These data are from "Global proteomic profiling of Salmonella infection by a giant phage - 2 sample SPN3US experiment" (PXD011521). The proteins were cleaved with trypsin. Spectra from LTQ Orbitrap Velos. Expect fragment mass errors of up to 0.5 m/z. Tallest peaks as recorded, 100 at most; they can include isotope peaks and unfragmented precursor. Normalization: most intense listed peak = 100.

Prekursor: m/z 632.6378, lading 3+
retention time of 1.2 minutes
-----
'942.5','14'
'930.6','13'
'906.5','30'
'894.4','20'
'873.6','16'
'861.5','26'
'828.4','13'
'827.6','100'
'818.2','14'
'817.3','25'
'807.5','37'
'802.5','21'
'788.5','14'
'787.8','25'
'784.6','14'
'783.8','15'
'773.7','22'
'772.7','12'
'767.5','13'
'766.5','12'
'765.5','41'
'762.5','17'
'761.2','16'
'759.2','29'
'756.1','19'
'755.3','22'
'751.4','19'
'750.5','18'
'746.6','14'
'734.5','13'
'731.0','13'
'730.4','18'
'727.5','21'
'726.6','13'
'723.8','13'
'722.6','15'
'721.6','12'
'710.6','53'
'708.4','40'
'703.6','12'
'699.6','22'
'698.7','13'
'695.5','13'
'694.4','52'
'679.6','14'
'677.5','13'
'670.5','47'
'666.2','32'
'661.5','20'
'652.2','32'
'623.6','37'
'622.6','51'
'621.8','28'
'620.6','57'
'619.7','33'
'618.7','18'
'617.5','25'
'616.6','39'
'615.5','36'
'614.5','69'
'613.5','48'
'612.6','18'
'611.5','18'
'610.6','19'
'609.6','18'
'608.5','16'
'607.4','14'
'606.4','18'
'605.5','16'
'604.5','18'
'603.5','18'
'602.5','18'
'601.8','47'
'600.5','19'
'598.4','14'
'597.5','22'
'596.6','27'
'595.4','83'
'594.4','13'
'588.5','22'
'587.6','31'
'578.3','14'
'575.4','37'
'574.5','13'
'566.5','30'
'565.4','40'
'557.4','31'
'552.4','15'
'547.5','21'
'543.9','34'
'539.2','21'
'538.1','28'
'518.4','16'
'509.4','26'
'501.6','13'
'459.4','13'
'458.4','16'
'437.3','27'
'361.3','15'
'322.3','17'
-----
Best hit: GKEFIQVAEEAEQDFR
Confidence in the match: 99%
Modified residues: none; Theoretical neutral mass: 1894.9061 Da; Error: -7.7 ppm; Bonds covered: 11 of 15
Fragment assignments: 694.4 [y5] | 601.8 [b11++] | 765.5 [y6] | 565.4 [y4] | 575.4 [b5] | 557.4 [b5-H2O or b10-H2O++] | 437.3 [y3] | 861.5 [b15++] | 802.5 [b7] | 661.5 [y11++] | 894.4 [y7] | 322.3 [y2] | 873.6 [b8] | 695.5 [y5 iso1] | 766.5 [y6 iso1] | 703.6 [b6]